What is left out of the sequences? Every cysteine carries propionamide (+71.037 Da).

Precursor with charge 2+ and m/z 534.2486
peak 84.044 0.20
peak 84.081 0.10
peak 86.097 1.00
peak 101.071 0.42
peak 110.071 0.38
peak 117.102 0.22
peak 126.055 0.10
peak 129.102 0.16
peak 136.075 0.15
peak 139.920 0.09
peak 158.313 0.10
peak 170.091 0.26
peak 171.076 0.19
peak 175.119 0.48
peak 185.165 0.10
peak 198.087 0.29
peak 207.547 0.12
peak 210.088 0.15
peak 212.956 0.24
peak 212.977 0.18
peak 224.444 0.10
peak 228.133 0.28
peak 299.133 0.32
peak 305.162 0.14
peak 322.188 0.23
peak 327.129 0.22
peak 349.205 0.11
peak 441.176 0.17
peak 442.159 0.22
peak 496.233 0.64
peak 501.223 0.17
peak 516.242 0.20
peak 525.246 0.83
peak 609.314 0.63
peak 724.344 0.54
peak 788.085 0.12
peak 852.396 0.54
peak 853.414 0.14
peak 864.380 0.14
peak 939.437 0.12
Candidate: QSGADICFR - 99%
Chemical formula: C44H70N14O15S
Calculated monoisotopic mass: 1066.4866 Da
Explained intensity: 62%
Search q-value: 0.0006
Source protein: Renalase, FAD dependent amine oxidase (RNLS, A0AAA9RSY3)
Location: 187-195
Precursor neutral mass: 1066.483 Da
Fragment annotation:
- 175.119: y_1
- 322.188: y_2
- 496.233: y_3
- 609.314: y_4
- 305.162: y_4++
- 724.344: y_5
- 852.396: y_7
- 939.437: y_8
- 198.087: b_2-H2O
- 327.129: b_4-NH3
- 441.176: b_5-H2O
- 442.159: b_5-NH3
- 101.071: a_1
- 525.246: prec-H2O++
- 84.044: immonium Q-NH3
- 86.097: immonium L/I

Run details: Sample from Bos taurus. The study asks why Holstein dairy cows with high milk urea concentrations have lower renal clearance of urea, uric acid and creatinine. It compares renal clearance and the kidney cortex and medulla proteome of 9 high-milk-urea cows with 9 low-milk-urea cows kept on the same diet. Conditions of this sample: strain: German Holstein; material: kidney cortex and medulla; medium: total mixed ration, 15% crude protein. Cleavage enzyme: trypsin. Acquisition was done on Q Exactive HF.